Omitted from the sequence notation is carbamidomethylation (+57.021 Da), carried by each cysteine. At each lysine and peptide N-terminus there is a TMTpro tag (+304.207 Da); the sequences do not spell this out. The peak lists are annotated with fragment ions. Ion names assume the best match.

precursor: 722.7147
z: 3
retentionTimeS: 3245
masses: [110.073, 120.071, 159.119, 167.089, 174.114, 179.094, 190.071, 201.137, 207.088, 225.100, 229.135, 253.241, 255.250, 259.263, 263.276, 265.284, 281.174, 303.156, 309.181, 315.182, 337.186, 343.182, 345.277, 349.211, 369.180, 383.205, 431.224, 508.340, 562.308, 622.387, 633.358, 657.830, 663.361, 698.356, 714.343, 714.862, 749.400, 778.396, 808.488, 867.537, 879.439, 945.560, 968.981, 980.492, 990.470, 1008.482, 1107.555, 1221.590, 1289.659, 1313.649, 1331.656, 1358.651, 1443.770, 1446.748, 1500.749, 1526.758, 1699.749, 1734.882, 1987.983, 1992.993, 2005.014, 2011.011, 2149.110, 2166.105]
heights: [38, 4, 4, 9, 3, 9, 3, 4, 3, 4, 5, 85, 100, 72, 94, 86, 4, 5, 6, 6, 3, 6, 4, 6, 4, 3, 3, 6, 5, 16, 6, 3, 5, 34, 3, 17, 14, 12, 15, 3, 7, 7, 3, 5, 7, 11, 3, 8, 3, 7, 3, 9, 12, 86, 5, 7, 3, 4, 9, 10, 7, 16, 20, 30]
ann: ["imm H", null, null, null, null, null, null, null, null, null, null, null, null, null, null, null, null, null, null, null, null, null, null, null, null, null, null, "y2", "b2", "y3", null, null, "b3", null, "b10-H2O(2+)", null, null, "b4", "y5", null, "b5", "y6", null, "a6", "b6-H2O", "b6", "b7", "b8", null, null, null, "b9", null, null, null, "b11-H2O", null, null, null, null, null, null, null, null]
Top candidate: QETDTEVNHSVNGK
Posterior probability: 99%
Modifications: only the fixed ones
Formula: C78[13C]14H150N22[15N]4O33
Calculated mass: 2165.1210 Da
Precursor mass error: +0.6 ppm
Backbone bonds with an ion: 10 of 13
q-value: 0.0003
Source protein: Condensin complex subunit 2 (Ncaph, A0A9J7JTW2)
Organism: Cricetulus griseus
Order not shown by the fragments: Q1-E2, S10-V11, G13-K14

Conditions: This one is from Cricetulus griseus. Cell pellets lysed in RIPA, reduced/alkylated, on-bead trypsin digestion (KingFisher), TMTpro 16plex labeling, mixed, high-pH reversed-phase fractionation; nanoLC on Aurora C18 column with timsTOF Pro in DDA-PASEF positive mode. Peptides were generated by digestion with trypsin. Spectrometer: timsTOF Pro.